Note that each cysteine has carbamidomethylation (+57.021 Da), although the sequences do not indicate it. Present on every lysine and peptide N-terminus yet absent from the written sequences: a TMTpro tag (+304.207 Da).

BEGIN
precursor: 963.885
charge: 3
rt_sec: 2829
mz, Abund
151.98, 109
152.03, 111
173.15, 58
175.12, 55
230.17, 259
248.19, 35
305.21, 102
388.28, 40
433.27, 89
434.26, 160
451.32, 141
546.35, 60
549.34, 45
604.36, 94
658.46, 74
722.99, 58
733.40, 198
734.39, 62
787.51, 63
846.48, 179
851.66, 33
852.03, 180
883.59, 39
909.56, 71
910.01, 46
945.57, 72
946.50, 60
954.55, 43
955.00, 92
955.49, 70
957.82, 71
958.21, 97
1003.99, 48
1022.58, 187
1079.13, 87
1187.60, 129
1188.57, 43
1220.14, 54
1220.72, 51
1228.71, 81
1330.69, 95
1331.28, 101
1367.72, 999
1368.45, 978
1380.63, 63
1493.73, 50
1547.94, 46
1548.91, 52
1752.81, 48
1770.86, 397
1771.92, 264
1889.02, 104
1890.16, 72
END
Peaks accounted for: 451.32 = y1, 658.46 = y3^2+, 722.99 = y4^2+, 787.51 = y5^2+, 852.03 = y6^2+, 909.56 = y7^2+, 1022.58 = y9^2+, 1079.13 = y10^2+, 1228.71 = y13^2+, 434.26 = b1, 604.36 = b3, 733.40 = b4, 846.48 = b5, 1187.60 = b8, 958.21 = prec-17^3+, 305.21 = intact tag
Possible identities:
1. EGLELPEDEEEKKK (prob. 0.99)
Molecular formula: C103[13C]28H217N21[15N]8O41; Calculated monoisotopic mass: 2888.6489 Da

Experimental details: Species listed for the study: Homo sapiens and Bos taurus. Conditions of this sample: strain: Expi293; material: cell line tryptic peptides; treatment: Tris quench. Enzyme: trypsin. Instrument: Orbitrap Ascend; fragmentation: HCD.